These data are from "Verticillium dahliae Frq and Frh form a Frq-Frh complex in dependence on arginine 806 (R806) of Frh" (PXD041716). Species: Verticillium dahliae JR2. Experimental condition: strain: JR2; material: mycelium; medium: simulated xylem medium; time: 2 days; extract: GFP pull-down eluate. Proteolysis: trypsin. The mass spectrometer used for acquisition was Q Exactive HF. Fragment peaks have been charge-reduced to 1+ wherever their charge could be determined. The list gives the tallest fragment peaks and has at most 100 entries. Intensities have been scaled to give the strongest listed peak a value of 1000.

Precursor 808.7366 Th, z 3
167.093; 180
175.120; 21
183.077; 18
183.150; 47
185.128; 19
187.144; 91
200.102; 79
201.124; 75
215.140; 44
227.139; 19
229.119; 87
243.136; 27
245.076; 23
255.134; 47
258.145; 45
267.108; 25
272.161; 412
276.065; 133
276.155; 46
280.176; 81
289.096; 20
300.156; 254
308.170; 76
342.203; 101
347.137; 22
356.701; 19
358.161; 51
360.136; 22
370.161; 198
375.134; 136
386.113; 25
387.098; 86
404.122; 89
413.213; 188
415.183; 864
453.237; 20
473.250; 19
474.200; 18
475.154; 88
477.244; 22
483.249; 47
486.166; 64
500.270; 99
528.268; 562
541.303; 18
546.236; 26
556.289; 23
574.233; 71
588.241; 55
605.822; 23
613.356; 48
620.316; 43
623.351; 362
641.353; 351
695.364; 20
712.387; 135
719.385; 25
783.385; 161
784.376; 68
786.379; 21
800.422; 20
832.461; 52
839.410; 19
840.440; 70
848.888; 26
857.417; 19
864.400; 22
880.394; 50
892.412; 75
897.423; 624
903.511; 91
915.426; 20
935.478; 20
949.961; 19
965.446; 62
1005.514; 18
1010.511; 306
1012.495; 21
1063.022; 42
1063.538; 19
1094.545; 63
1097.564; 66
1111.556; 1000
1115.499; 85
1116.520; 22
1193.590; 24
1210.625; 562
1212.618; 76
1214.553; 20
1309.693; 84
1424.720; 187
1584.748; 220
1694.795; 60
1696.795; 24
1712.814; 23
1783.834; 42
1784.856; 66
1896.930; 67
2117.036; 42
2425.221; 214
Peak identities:
276.155 y2
413.213 y3
623.351 y5
783.385 y6
897.423 y7
1010.511 y8
1111.556 y9
556.289 y9²⁺
1210.625 y10
605.822 y10²⁺
1309.693 y11
1424.720 y12
1584.748 y13
1712.814 y14
1783.834 y15
1896.930 y16
1005.514 y17²⁺
1063.022 y18²⁺
300.156 b2
415.183 b3
528.268 b4
641.353 b5
712.387 b6
840.440 b7
1115.499 b9
258.145 y2-H2O
880.394 y7-NH3
1094.545 y9-NH3
1193.590 y10-NH3
784.376 y13-NH3²⁺
1694.795 y14-H2O
272.161 a2
500.270 a4
613.356 a5
185.128 int. LA
187.144 int. TI-CO
200.102 int. AQ
201.124 int. VT
215.140 int. TI
229.119 int. DL
245.076 int. ED
267.108 int. HE
276.065 int. C(cam)D
289.096 int. QC(cam)
342.203 int. DLL
358.161 int. EDL
360.136 int. AQC(cam)
375.134 int. C(cam)DV
404.122 int. QC(cam)D
474.200 int. C(cam)DVV
477.244 int. PLHE
Best match: (cam)-LEDLLAQC(cam)DVVTINC(cam)PLHEK (75%)
Measured neutral mass: 2423.188 Da